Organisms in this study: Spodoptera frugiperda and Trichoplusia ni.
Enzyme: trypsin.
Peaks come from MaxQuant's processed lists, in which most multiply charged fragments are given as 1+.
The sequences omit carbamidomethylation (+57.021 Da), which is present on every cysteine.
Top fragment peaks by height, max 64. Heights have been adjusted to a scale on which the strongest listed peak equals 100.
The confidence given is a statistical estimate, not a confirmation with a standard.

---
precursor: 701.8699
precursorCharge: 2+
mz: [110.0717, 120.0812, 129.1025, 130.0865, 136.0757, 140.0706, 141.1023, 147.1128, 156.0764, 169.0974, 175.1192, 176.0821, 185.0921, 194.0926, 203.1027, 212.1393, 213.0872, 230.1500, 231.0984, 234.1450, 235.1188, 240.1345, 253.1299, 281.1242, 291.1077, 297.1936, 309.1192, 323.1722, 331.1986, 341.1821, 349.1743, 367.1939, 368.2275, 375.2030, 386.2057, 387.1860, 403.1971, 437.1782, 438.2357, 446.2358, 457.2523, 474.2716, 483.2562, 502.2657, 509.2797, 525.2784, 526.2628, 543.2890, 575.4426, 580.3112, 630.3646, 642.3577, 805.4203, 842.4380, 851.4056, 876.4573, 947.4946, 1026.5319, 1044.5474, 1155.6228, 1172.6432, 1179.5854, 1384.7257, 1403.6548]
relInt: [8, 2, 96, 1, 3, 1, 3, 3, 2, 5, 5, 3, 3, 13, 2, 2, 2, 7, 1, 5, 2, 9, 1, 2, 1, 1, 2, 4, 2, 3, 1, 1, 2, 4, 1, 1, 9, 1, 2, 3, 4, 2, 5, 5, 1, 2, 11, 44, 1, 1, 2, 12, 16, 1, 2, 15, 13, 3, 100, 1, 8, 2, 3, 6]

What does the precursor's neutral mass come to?
1401.725 Da, the result of (m/z minus 1.00728) times 2.

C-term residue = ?
Arginine, i.e. R.

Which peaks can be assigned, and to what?
175.1192 [y1]; 446.2358 [y4]; 543.2890 [y5]; 642.3577 [y6]; 805.4203 [y7]; 876.4573 [y8]; 947.4946 [y9]; 1044.5474 [y10]; 1172.6432 [y11]; 231.0984 [b2]; 525.2784 [y5-H2O]; 526.2628 [y5-NH3]; 1026.5319 [y10-H2O]; 1155.6228 [y11-NH3]; 213.0872 [b2-H2O]; 341.1821 [b3-H2O]; 438.2357 [b4-H2O]; 580.3112 [b6-H2O]; 842.4380 [b8-H2O]; 203.1027 [a2]; 331.1986 [a3]; 141.1023 [internal-PA-CO]; 169.0974 [internal-PA]; 185.0921 [internal-PS]; 212.1393 [internal-TK-H2O]; 230.1500 [internal-TK]; 240.1345 [internal-PAA]; 297.1936 [internal-KPA]; 368.2275 [internal-KPAA]; 403.1971 [internal-PAAY]; 502.2657 [internal-PAAYV]; 136.0757 [immonium Y]

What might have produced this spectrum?
ETKPAAYVPPSSR
Conf.: almost certain

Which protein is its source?
Protein CDV3 homolog (LOC118279945, A0A2H1W611, Spodoptera frugiperda), residues 134 to 146.

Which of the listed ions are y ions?
y1, y4, y5, y6, y7, y8, y9, y10 and y11.

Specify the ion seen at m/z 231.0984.
m/z 231.0984 is b2: the first 2 residues (ET), charge 1+.